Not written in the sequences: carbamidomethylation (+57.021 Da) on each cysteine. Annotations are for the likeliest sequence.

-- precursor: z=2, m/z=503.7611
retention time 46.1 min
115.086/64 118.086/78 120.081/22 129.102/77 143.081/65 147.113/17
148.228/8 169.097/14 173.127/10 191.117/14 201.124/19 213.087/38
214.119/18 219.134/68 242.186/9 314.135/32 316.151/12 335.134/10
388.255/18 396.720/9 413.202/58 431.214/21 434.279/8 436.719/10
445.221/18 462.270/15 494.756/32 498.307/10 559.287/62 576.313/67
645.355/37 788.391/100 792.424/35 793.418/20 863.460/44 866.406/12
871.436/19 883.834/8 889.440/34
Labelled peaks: 118.09 (y1 +V), 219.13 (y2 +T), 431.21 (y4 +PD), 242.19 (b2 +KI), 462.27 (b4 +GY), 576.31 (b5 +N), 788.39 (b7 +PD), 889.44 (b8 +T), 445.22 (b8(2+)), 201.12 (y2-H2O), 316.15 (y3-H2O), 413.20 (y4-H2O), 559.29 (b5-NH3), 871.44 (b8-H2O), 434.28 (a4), 494.76 (parent-H2O(2+)), 213.09 (int PD), 314.14 (int PDT), 335.13 (int GYN)
Candidates:
1) KIGYNPDTV (99%)
Chemical formula: C45H71N11O15
Mass error: -5.4 ppm
Bond coverage: 5 of 8
Measured neutral mass: 1005.508 Da
Specificity: one end was not made by the enzyme
Order not shown by the fragments: K1-I2, G3-Y4, P6-D7

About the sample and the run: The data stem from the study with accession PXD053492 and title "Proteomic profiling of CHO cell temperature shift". Material from Cricetulus griseus was analysed. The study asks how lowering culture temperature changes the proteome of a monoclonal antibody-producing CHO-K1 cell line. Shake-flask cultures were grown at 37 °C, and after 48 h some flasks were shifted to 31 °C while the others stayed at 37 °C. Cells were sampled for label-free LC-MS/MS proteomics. Experimental condition: strain: CHO-K1 (monoclonal antibody producing); material: cells; medium: SFM-II; treatment: 37 °C (no shift). Digestion was done with trypsin. Tandem mass spectra were obtained on Orbitrap Eclipse by means of HCD fragmentation.